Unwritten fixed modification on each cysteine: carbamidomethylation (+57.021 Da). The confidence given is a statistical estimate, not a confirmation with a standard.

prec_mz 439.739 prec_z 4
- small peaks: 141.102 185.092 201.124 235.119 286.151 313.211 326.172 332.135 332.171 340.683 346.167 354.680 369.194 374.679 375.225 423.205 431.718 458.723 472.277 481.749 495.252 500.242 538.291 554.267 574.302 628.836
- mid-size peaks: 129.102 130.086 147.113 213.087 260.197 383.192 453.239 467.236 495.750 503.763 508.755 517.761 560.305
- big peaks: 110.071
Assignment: RREEHGPATLHPDIK
Conf.: 99%
Mods: none
Theoretical neutral mass: 1754.9176 Da
Matched intensity: 78%
Observed mass: 1754.927 Da
Peak labels:
ion	m/z
Imm-H	110.071
y1-H2O+	129.102
y1-NH3+	130.086
y1+	147.113
internal PD-CO	185.092
internal PD	213.087
internal HP	235.119
y2+	260.197
b4++	286.151
b2+	313.211
internal PDI	326.172
b5-NH3++	346.167
b5++	354.680
b6-NH3++	374.679
y3+	375.225
b6++	383.192
b7-NH3++	423.205
b7++	431.718
b8-NH3++	458.723
b8++	467.236
y4+	472.277
b9-H2O++	508.755
b9++	517.761
b4-NH3+	554.267
b10++	574.302

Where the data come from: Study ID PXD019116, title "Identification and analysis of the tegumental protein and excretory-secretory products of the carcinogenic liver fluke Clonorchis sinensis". Species in the dataset: Rattus norvegicus and Clonorchis sinensis. Sample conditions: time: adult stage. Digestion enzyme: trypsin. Instrument: LTQ Orbitrap Elite.